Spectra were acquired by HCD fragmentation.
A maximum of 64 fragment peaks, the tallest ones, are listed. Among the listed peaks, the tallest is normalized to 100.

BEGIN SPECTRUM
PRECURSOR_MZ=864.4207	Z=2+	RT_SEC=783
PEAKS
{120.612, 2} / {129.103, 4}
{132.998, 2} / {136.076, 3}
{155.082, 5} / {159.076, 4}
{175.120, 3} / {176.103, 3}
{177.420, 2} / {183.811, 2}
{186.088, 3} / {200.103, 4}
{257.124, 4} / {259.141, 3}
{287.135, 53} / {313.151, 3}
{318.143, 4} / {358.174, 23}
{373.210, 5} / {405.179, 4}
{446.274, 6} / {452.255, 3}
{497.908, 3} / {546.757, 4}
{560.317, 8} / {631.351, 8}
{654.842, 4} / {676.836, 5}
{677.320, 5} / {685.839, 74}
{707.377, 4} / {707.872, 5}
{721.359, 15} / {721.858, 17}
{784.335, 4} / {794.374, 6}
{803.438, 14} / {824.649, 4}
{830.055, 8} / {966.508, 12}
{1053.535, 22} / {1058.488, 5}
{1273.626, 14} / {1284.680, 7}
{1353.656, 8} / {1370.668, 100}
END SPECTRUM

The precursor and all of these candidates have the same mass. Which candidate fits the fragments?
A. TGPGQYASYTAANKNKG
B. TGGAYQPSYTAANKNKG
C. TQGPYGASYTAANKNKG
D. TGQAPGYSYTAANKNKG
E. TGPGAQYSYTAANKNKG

TGQAPGYSYTAANKNKG, labeled D.

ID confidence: very high
Matched peaks: y13 = 1370.668, y13²⁺ = 685.839, b3 = 287.135, b4 = 358.174, y10 = 1053.535, y14²⁺ iso1 = 721.858, y14²⁺ = 721.359, y8 = 803.438, y12 = 1273.626, y9 = 966.508, y13-NH3 = 1353.656, y6 = 631.351, y5 = 560.317, y4 = 446.274, y13-NH3²⁺ = 677.320, internal-PG = 155.082, y13-H2O²⁺ = 676.836, b2 = 159.076, internal-GQA = 257.124, internal-PGYS = 405.179, internal-QA = 200.103, internal-PGY = 318.143, a3 = 259.141, internal-GQ = 186.088, imm. Y = 136.076